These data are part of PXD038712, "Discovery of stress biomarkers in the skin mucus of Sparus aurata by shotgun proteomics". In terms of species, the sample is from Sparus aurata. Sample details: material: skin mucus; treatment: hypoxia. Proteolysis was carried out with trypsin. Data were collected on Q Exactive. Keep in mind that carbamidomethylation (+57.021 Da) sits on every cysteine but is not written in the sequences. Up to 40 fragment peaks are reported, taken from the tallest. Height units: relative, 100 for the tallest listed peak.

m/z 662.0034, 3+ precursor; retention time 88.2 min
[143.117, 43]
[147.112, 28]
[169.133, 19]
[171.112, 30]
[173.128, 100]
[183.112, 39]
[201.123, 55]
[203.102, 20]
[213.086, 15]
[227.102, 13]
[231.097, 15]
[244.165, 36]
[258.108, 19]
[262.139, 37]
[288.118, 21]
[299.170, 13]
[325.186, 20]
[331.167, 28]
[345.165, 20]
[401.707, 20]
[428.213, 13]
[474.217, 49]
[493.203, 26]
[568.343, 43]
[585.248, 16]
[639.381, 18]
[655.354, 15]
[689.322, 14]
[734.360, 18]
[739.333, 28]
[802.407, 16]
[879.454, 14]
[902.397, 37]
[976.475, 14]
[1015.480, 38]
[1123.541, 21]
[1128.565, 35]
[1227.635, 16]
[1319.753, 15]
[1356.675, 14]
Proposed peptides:
1. VTEGLQEVILYHQPDDK | 99%
Modifications: none
Chemical formula: C88H138N22O30
Theoretical neutral mass: 1982.9949 Da
Precursor error: -3.3 ppm
Backbone bonds with an ion: 10 of 16
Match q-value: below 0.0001
Species: Sparus aurata
Explained peaks: 173.128 [a_2] | 201.123 [b_2] | 474.217 [y_4] | 143.117 [internal GL-CO] | 183.112 [b_2-H2O] | 1015.480 [y_8] | 902.397 [y_7] | 262.139 [y_2] | 1128.565 [y_9] | 171.112 [internal GL] | 147.112 [y_1] | 739.333 [y_6] | 288.118 [internal TEG] | 203.102 [internal TE-CO] | 258.108 [internal QE] | 734.360 [y_12-NH3++] | 1227.635 [y_10] | 585.248 [y_5-NH3] | 213.086 [internal PD] | 231.097 [internal TE] | 1356.675 [y_11] | 299.170 [internal GLQ] | 428.213 [internal EGLQ]